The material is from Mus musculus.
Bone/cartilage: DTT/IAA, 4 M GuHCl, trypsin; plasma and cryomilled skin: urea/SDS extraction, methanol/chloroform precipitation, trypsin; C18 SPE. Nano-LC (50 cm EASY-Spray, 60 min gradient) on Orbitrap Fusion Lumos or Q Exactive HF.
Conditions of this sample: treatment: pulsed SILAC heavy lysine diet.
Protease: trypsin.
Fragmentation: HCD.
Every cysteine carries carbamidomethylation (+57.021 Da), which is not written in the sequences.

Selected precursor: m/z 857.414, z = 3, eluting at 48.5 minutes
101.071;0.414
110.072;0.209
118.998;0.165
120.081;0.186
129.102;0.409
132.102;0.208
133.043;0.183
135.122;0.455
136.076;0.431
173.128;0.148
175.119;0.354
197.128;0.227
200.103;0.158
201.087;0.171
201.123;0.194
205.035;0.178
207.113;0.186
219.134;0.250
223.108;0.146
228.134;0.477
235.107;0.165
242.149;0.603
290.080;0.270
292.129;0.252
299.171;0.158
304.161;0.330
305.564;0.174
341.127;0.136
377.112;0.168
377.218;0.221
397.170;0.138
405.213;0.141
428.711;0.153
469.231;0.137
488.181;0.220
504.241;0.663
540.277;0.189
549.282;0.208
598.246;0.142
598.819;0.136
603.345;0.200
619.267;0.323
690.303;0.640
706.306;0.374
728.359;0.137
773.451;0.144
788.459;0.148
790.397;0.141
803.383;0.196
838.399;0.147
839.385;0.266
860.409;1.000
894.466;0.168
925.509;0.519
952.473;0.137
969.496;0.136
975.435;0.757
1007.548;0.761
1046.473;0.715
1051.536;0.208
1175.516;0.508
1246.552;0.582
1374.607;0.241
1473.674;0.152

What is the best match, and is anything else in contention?
QEKNDLQLQVQAEADGLADAEER
Est. probability: 0.99
Alternatives: none close

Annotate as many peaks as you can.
{"y1 +R": 175.119, "y2 +E": 304.161, "y4 +AE": 504.241, "y5 +D": 619.267, "y6 +A": 690.303, "y7 +L": 803.383, "y8 +G": 860.409, "y9 +D": 975.435, "y10 +A": 1046.473, "y11 +E": 1175.516, "y12 +A": 1246.552, "y13 +Q": 1374.607, "y14 +V": 1473.674, "b6": 728.359, "b7++ +Q": 428.711, "b8 +L": 969.496, "b9++ +Q": 549.282, "b10++ +V": 598.819, "b5-NH3": 598.246, "b7-H2O": 838.399, "b7-NH3": 839.385, "b8-NH3": 952.473, "b9-H2O++": 540.277, "a1": 101.071, "internal QA": 200.103, "internal AE": 201.087, "internal QV": 228.134, "internal LQ": 242.149, "internal VQA": 299.171}

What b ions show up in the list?
b6, b7, b8, b9 and b10.

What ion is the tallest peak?
That peak, m/z 860.409, is y8: the last 8 residues (GLADAEER), charge 1+.

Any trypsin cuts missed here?
Missed cleavage count: 1; located after K3.

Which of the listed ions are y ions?
y1, y2, y4, y5, y6, y7, y8, y9, y10, y11, y12, y13 and y14.